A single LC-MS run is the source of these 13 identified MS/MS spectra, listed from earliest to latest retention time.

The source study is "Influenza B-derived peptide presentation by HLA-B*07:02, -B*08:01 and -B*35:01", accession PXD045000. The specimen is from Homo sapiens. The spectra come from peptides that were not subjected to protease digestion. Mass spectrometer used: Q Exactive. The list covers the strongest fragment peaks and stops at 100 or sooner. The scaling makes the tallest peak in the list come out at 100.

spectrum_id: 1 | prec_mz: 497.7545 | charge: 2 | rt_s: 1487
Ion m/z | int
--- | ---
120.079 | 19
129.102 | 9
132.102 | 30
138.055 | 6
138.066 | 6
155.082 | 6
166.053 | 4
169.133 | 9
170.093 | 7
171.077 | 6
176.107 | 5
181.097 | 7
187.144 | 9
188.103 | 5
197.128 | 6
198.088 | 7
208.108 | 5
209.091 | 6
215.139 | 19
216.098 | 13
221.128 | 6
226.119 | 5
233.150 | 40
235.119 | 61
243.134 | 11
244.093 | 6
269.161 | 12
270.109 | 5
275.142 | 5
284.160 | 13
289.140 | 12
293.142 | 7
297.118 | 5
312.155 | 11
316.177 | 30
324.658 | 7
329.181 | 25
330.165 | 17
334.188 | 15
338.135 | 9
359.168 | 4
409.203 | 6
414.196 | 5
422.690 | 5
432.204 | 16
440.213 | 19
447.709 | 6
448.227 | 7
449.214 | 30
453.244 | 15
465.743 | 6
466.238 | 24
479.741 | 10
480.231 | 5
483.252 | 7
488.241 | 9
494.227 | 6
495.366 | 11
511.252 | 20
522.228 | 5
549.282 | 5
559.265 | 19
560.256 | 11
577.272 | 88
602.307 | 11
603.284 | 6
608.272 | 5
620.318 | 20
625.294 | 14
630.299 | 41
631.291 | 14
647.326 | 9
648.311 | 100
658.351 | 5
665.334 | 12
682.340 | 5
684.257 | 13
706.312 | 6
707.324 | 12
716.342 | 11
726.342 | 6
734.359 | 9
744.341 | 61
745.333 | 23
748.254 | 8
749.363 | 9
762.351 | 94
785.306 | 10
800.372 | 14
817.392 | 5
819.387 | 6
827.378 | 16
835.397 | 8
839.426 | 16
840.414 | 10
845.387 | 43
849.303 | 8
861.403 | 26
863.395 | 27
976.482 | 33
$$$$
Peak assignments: 648.311: b6 | 762.351: b7 | 577.272: b5 | 235.119: b2 | 744.341: b7-H2O | 845.387: b8-H2O | 630.299: b6-H2O | 233.150: y2 | 449.214: b4 | 316.177: b3-H2O | 132.102: y1 | 863.395: b8 | 329.181: y3-H2O | 620.318: a6 | 511.252: PVDQA internal | 215.139: y2-H2O | 559.265: b5-H2O | 440.213: PVDQ internal | 330.165: y3-NH3 | 432.204: b8++ | 839.426: y8-H2O | 334.188: b3 | 625.294: PVDQAN internal | 216.098: NT internal | 289.140: b5++ | 312.155: PVD internal | 840.414: y8-NH3 | 734.359: a7 | 169.133: PV-CO internal | 324.658: b6++ | 198.088: NT-H2O internal | 197.128: PV internal | 244.093: DQ internal | 188.103: NT-CO internal | 414.196: VDQA internal
Possible peptides:
1) HPVDQANTL (confidence 99%)
Formula: C42H67N13O15; Backbone bonds with an ion: 7 of 8; Measured neutral mass: 993.494 Da

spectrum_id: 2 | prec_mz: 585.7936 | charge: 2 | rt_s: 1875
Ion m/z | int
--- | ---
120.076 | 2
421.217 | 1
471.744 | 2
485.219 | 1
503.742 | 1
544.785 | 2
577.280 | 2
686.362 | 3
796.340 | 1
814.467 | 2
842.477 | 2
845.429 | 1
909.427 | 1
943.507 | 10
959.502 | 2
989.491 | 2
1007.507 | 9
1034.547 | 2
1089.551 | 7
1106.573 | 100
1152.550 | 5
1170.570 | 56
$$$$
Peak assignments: 1170.570: precursor | 686.362: b6 | 814.467: a7 | 842.477: b7 | 959.502: y8-CH4SO | 577.280: precursor-NH3++ | 989.491: b8 | 796.340: y6-NH3 | 909.427: y7-NH3 | 421.217: y3-CH4SO | 485.219: y3 | 503.742: y8-NH3++
Possible peptides:
1) FPLGRDRM(ox)Y (confidence 90%)
Formula: C52H79N15O14S; Backbone bonds with an ion: 3 of 8; Measured neutral mass: 1169.573 Da

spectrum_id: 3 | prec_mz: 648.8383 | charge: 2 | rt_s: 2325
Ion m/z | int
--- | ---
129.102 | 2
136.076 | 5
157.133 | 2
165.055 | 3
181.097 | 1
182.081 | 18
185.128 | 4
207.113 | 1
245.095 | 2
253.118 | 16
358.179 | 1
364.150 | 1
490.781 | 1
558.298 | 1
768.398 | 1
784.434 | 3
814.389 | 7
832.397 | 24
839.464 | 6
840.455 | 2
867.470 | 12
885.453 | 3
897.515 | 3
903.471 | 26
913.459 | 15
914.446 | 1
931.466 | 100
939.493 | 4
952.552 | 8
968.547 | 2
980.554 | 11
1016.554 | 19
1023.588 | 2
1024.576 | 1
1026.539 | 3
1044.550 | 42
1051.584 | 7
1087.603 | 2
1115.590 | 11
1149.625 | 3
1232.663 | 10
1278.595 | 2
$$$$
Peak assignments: 931.466: b9 | 1044.550: b10 | 903.471: a9 | 832.397: b8 | 1016.554: a10 | 182.081: y1 | 253.118: y2 | 913.459: b9-H2O | 867.470: b9-CH4SO | 1115.590: b11 | 980.554: b10-CH4SO | 814.389: b8-H2O | 1051.584: b11-CH4SO | 136.076: Y immonium | 939.493: y9 | 185.128: IA internal | 1026.539: b10-H2O | 1149.625: y11 | 157.133: IA-CO internal | 245.095: b2 | 914.446: b9-NH3 | 558.298: b11++ | 181.097: b2-CH4SO | 358.179: b3 | 768.398: b8-CH4SO
Possible peptides:
1) M(ox)PLSRGSSVIAY (confidence 99%)
Formula: C56H93N15O18S; Backbone bonds with an ion: 7 of 11; Measured neutral mass: 1295.662 Da

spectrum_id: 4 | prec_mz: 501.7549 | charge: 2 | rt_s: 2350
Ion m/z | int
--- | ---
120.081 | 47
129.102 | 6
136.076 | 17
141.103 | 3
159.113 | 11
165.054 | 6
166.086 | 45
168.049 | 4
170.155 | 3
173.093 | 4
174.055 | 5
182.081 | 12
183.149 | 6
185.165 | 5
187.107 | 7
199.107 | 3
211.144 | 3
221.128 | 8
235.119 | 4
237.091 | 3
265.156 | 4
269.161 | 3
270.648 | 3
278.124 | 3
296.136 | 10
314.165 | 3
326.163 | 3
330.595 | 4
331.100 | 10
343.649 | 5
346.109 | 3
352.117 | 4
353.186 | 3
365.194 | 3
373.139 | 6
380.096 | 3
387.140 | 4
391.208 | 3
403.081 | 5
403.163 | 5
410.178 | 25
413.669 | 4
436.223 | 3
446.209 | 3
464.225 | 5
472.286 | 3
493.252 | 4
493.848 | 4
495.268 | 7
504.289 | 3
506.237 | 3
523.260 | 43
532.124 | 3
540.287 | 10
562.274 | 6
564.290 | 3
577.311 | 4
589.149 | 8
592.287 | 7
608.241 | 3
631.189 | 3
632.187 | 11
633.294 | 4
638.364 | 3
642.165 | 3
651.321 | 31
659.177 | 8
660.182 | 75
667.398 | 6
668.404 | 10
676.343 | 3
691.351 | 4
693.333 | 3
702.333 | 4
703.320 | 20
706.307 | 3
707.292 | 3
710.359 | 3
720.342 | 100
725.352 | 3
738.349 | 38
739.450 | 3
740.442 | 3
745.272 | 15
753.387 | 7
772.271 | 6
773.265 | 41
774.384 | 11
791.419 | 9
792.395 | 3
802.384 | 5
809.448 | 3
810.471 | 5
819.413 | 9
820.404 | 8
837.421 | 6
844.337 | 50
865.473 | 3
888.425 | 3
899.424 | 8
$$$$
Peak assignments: 720.342: b7-H2O | 120.081: F immonium | 166.086: y1 | 523.260: b5 | 738.349: b7 | 651.321: b6 | 410.178: b4 | 296.136: b3 | 819.413: b8-H2O | 495.268: a5 | 837.421: b8 | 265.156: y2 | 493.252: HNLQ internal | 506.237: b5-NH3 | 365.194: HNL internal | 278.124: b3-H2O | 326.163: b6++ | 710.359: a7
Possible peptides:
1) SAHNLQSVF (confidence 99%)
Formula: C44H67N13O14; Backbone bonds with an ion: 6 of 8; Measured neutral mass: 1001.495 Da

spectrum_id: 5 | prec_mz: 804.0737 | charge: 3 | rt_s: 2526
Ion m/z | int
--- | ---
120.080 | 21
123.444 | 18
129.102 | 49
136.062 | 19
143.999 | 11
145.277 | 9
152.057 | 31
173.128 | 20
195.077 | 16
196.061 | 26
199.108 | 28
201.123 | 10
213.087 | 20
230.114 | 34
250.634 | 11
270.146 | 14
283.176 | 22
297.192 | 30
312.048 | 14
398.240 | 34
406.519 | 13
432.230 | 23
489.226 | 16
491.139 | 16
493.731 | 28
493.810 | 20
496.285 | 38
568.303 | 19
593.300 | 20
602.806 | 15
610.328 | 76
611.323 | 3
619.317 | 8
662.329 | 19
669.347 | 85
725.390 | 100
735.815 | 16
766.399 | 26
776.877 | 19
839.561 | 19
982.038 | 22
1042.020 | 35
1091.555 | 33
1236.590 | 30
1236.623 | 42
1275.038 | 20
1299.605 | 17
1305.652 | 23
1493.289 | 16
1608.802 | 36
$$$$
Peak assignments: 725.390: y7 | 669.347: b7 | 610.328: PGKNVN internal | 1236.623: b12 | 496.285: PGKNV internal | 398.240: b4 | 230.114: y2 | 297.192: PAK internal | 199.108: b2 | 766.399: b8 | 432.230: b9++ | 1305.652: b13-H2O | 283.176: PGK internal | 120.080: F immonium | 213.087: y2-NH3 | 568.303: PAKPSS internal | 662.329: b13++ | 270.146: b3 | 611.323: y6-NH3
Possible peptides:
1) TPAKPSSPPPEFSFNTPGKNVNP (confidence 90%)
Formula: C109H164N28O34; Backbone bonds with an ion: 10 of 22; Measured neutral mass: 2409.199 Da

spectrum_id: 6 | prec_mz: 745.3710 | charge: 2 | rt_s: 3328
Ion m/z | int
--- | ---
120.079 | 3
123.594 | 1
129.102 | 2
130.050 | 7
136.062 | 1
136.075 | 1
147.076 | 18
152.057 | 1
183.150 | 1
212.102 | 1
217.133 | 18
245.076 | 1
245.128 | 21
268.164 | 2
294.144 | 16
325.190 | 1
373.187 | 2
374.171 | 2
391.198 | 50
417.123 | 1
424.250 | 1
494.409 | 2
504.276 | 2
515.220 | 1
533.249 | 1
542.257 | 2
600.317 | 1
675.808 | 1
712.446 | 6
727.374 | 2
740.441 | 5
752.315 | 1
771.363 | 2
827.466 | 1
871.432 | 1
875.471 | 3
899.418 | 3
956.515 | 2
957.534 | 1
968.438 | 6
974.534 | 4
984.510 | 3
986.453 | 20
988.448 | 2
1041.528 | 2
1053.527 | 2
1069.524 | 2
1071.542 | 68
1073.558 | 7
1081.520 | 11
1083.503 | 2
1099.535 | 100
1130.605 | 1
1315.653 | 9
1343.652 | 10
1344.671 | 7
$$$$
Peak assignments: 1099.535: b11 | 1071.542: a11 | 391.198: y3 | 245.128: PF internal | 986.453: b10 | 217.133: PF-CO internal | 147.076: y1 | 294.144: y2 | 1081.520: b11-H2O | 1343.652: b13 | 1315.653: a13 | 130.050: y1-NH3 | 968.438: b10-H2O | 974.534: y9 | 120.079: F immonium | 875.471: y8 | 899.418: b9 | 956.515: y9-H2O | 771.363: b7 | 504.276: y4 | 373.187: y3-H2O | 374.171: y3-NH3 | 245.076: b2 | 417.123: b4
Possible peptides:
1) DEDGVVRGASIPFQ (confidence 99%)
Formula: C64H100N18O23; Backbone bonds with an ion: 10 of 13; Measured neutral mass: 1488.727 Da

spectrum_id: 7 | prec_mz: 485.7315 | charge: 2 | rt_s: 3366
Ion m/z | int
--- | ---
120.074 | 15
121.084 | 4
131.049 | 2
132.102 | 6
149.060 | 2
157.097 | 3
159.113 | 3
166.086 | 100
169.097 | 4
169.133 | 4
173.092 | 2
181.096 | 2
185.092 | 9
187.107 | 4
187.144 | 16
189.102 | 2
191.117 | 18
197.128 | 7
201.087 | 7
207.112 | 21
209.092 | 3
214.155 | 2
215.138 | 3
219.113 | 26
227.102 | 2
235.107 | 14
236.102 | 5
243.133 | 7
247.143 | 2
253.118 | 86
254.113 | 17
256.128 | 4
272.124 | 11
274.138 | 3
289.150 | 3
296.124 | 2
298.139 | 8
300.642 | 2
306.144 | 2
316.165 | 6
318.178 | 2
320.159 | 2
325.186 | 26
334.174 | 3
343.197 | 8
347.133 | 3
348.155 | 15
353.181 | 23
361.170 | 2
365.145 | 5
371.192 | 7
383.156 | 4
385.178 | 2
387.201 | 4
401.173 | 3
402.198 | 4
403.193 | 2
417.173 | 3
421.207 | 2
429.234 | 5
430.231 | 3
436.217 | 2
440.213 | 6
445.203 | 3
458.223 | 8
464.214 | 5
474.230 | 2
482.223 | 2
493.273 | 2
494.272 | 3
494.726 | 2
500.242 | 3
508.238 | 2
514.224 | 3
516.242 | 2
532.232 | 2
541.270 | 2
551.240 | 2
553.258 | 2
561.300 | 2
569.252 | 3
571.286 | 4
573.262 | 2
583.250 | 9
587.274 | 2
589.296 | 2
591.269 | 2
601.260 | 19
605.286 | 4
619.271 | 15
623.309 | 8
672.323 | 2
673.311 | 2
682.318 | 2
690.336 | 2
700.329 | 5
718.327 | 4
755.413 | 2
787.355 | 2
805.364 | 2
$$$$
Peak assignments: 166.086: y1 | 253.118: y2 | 219.113: b2 | 601.260: b6-H2O | 191.117: a2 | 254.113: PSS-H2O internal | 348.155: b3 | 619.271: b6 | 235.107: y2-H2O | 272.124: PSS internal | 185.092: PS internal | 623.309: y6 | 458.223: PSSVS internal | 298.139: AEP internal | 371.192: PSSV internal | 201.087: AE internal | 700.329: b7-H2O | 187.107: SV internal | 718.327: b7 | 256.128: SSV-H2O internal | 169.097: SV-H2O internal | 605.286: y6-H2O | 209.092: EP-H2O internal | 334.174: y3-H2O | 157.097: PS-CO internal | 514.224: b5-H2O | 274.138: SSV internal | 445.203: b4 | 159.113: SV-CO internal | 787.355: b8-H2O | 421.207: y4-H2O | 532.232: b5 | 805.364: b8 | 320.159: a3 | 173.092: AE-CO internal | 361.170: SSVS internal | 227.102: EP internal | 508.238: y5-H2O
Possible peptides:
1) FAEPSSVSF (confidence 99%)
Formula: C45H63N9O15; Backbone bonds with an ion: 7 of 8; Measured neutral mass: 969.448 Da

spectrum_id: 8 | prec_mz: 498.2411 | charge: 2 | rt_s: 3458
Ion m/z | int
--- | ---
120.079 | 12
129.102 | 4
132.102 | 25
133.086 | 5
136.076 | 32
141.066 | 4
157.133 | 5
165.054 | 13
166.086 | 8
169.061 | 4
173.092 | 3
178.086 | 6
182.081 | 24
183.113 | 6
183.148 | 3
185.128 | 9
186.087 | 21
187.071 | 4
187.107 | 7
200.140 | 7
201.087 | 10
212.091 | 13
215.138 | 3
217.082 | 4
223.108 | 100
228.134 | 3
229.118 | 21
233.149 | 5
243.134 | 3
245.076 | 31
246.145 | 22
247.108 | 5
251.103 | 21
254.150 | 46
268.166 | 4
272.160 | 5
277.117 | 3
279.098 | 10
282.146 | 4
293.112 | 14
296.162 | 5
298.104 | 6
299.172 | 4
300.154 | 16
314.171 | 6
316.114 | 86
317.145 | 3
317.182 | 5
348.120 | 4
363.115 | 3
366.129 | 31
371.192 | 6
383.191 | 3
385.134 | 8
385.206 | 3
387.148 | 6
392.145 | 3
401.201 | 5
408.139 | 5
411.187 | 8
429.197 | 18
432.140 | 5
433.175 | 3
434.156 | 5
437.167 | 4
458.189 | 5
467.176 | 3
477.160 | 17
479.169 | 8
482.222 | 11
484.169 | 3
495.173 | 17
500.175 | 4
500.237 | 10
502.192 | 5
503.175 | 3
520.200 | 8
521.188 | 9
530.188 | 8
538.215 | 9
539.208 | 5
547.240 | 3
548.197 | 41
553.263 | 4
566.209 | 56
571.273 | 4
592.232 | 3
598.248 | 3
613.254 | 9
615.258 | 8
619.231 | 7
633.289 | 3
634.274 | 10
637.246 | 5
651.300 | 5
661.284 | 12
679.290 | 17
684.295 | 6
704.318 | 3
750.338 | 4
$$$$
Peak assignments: 223.108: a2 | 316.114: DEA internal | 566.209: b5 | 548.197: b5-H2O | 136.076: Y immonium | 366.129: b3 | 132.102: y1 | 246.145: y2 | 229.118: y2-NH3 | 251.103: b2 | 429.197: DEAI internal | 495.173: b4 | 477.160: b4-H2O | 679.290: b6 | 300.154: y3-NH3 | 661.284: b6-H2O | 538.215: a5 | 314.171: EAI internal | 298.104: DEA-H2O internal | 296.162: EAI-H2O internal | 408.139: YDE internal | 317.182: y3 | 651.300: a6 | 348.120: b3-H2O | 299.172: y3-H2O | 228.134: y2-H2O | 467.176: a4 | 385.206: EAIA internal
Possible peptides:
1) SYDEAIANL (confidence 99%)
Formula: C43H66N10O17; Backbone bonds with an ion: 7 of 8; Measured neutral mass: 994.468 Da

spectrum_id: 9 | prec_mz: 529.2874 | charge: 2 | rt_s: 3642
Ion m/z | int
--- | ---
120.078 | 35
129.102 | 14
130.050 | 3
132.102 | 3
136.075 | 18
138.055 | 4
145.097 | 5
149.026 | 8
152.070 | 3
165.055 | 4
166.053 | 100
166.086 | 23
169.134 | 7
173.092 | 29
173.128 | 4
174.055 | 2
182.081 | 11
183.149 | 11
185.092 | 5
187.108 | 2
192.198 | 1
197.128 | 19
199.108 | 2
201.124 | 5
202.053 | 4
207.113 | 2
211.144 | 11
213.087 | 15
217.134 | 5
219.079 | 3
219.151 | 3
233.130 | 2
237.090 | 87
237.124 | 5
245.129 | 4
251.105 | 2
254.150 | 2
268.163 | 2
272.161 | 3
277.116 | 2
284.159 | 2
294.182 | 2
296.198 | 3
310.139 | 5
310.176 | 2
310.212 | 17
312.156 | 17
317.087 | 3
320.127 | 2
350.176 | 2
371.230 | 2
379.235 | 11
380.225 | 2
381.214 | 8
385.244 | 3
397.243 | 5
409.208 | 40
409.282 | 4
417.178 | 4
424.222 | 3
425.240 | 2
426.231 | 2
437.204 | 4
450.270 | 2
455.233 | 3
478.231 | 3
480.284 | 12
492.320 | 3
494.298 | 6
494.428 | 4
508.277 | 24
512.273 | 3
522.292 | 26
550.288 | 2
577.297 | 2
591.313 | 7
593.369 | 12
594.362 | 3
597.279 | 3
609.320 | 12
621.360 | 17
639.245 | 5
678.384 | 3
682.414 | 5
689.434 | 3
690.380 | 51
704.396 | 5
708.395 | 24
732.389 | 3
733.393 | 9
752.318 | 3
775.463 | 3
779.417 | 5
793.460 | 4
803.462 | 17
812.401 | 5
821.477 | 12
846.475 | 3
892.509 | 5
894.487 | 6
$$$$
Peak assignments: 166.053: y1 | 237.090: y2 | 690.380: b7-H2O | 409.208: b4 | 173.092: y2-CH4SO | 522.292: PDPVI internal | 708.395: b7 | 508.277: b5 | 197.128: b2 | 310.212: PVI internal | 621.360: b6 | 803.462: b8-H2O | 312.156: b3 | 213.087: PD internal | 480.284: a5 | 821.477: b8 | 593.369: a6 | 609.320: PDPVIS internal | 381.214: a4 | 169.134: a2 | 894.487: y9-CH4SO | 201.124: IS internal | 682.414: y7-CH4SO | 892.509: b9 | 397.243: PVIS internal | 310.139: PDP internal | 185.092: PD-CO internal | 437.204: y4 | 173.128: IS-CO internal | 385.244: ISIA internal | 272.161: SIA internal | 219.079: y2-H2O | 284.159: a3 | 550.288: y5 | 425.240: DPVI internal | 350.176: y3 | 254.150: SIA-H2O internal
Possible peptides:
1) VPDPVISIAM(ox) (confidence 99%)
Formula: C47H80N10O15S; Backbone bonds with an ion: 8 of 9; Measured neutral mass: 1056.560 Da

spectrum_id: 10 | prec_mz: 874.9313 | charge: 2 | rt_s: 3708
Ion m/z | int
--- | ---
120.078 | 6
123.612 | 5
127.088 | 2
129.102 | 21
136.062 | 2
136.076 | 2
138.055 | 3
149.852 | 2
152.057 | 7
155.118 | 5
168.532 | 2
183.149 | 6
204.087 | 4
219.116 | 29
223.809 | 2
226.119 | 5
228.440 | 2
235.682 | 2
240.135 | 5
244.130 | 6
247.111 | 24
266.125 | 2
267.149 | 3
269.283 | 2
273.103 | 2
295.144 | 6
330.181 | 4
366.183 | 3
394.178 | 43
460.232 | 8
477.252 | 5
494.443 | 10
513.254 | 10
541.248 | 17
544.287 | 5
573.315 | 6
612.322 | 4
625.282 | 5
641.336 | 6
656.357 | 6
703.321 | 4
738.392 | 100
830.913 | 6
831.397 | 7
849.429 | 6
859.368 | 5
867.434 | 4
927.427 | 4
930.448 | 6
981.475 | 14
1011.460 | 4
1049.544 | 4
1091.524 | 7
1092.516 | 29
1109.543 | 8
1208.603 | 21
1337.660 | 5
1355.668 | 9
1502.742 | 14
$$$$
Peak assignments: 738.392: y6 | 394.178: b3 | 219.116: a2 | 1092.516: y9-NH3 | 247.111: b2 | 1208.603: y10 | 541.248: b4 | 981.475: y8 | 1502.742: y12 | 513.254: a4 | 1355.668: y11 | 460.232: PPHQ internal | 1109.543: y9 | 1091.524: y9-H2O | 120.078: F immonium | 573.315: PPHQI internal | 641.336: y5 | 849.429: y7-H2O | 295.144: FF internal | 544.287: y4 | 477.252: b4-CH4SO | 1337.660: y11-H2O | 330.181: b3-CH4SO | 867.434: y7 | 1011.460: b8 | 366.183: a3 | 267.149: FF-CO internal | 266.125: HQ internal
Possible peptides:
1) M(ox)VFFVQNEPPHQIF (confidence 90%)
Formula: C83H117N19O21S; Backbone bonds with an ion: 9 of 13; Measured neutral mass: 1747.848 Da

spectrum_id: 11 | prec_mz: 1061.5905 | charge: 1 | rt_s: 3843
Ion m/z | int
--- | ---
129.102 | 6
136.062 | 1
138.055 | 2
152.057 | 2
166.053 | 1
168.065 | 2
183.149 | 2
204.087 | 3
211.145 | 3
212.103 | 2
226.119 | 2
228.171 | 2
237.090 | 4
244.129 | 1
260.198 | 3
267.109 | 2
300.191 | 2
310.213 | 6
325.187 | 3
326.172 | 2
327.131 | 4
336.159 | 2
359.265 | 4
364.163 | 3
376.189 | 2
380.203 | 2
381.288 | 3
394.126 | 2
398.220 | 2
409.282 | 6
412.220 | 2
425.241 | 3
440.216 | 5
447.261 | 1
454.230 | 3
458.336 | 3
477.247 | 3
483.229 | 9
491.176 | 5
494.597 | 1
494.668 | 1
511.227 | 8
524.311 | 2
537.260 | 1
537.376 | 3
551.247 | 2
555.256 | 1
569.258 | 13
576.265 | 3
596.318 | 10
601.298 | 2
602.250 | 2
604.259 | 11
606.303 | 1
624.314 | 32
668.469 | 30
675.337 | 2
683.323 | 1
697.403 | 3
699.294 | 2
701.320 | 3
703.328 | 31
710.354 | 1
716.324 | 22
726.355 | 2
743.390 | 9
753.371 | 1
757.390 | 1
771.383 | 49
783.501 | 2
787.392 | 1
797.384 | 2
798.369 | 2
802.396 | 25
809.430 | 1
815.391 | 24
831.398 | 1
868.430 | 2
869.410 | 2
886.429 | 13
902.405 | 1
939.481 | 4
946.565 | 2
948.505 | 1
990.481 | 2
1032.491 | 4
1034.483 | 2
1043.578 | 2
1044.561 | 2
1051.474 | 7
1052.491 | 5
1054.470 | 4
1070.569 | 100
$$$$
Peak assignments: 703.328: b6 | 668.469: y6 | 802.396: b7 | 604.259: b5 | 409.282: PLVV internal | 310.213: PLV internal | 491.176: b4 | 359.265: y3 | 458.336: y4 | 537.376: PLVVK internal | 260.198: y2 | 576.265: a5 | 425.241: DPLV internal | 1043.578: precursor-H2O | 946.565: y8 | 1044.561: precursor-NH3 | 326.172: DPL internal | 783.501: y7 | 675.337: a6 | 394.126: b3
Possible peptides:
1) DYDPLVVKL (confidence 99%)
Formula: C50H80N10O15; Backbone bonds with an ion: 7 of 8; Measured neutral mass: 1060.583 Da

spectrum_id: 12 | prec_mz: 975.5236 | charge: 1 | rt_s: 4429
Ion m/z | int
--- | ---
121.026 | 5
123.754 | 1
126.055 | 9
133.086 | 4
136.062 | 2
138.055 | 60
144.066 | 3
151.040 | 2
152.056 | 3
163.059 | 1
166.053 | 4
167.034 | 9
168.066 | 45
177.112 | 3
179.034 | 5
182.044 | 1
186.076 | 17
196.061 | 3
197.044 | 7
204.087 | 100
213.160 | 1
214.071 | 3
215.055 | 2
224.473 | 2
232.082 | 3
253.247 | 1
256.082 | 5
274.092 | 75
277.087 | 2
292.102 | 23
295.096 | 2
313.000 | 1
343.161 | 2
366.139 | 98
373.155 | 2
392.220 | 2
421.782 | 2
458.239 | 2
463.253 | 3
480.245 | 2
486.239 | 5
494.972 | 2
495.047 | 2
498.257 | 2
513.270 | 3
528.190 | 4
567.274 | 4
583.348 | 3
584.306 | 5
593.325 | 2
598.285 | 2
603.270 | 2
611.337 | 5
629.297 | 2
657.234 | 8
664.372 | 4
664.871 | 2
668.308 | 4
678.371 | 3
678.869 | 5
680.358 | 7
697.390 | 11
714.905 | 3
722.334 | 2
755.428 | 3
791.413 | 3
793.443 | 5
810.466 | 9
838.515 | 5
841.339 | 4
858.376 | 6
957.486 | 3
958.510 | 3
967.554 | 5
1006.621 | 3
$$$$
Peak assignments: 697.390: b7 | 810.466: b8 | 680.358: b7-NH3 | 584.306: b6 | 793.443: b8-NH3 | 166.053: y1 | 567.274: b6-NH3 | 513.270: b5 | 463.253: y4 | 958.510: precursor-NH3 | 392.220: y3
Possible peptides:
1) DAVNLALLM(ox) (confidence 90%)
Formula: C42H74N10O14S; Backbone bonds with an ion: 4 of 8; Measured neutral mass: 974.516 Da

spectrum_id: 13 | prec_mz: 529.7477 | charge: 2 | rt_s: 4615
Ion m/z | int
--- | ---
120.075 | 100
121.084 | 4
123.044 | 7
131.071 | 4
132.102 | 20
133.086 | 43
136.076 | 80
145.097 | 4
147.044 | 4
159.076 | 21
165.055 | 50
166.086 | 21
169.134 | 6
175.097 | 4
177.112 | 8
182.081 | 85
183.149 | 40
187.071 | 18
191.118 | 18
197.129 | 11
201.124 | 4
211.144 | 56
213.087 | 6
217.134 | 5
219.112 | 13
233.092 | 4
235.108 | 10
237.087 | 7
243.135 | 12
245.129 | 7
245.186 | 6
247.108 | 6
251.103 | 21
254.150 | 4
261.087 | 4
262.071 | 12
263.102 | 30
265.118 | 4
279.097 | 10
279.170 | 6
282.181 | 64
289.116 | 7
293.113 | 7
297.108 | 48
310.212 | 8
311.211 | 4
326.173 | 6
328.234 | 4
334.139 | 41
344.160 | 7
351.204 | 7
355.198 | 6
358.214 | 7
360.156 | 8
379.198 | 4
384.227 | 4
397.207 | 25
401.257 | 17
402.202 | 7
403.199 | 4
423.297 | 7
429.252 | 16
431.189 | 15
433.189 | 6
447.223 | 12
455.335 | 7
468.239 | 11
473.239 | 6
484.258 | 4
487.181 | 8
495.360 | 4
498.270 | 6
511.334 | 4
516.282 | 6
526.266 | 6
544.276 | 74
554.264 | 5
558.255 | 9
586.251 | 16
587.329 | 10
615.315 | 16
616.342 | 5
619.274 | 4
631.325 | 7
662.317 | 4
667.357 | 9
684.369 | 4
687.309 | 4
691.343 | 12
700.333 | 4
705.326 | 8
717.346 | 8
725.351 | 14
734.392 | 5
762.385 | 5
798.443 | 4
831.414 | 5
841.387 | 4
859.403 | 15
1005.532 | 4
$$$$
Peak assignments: 182.081: y1 | 136.076: Y immonium | 544.276: b5 | 282.181: PLA internal | 297.108: y2 | 334.139: b3 | 159.076: a2 | 187.071: b2 | 615.315: b6 | 429.252: AFPL internal | 431.189: b4 | 859.403: b8-H2O | 725.351: y6 | 447.223: LAFD internal | 279.097: y2-H2O | 358.214: FPL internal | 516.282: a5 | 526.266: b5-H2O | 762.385: b7 | 734.392: a7 | 403.199: a4
Possible peptides:
1) DAFPLAFDY (confidence 99%)
Formula: C52H67N9O15; Backbone bonds with an ion: 7 of 8; Measured neutral mass: 1057.481 Da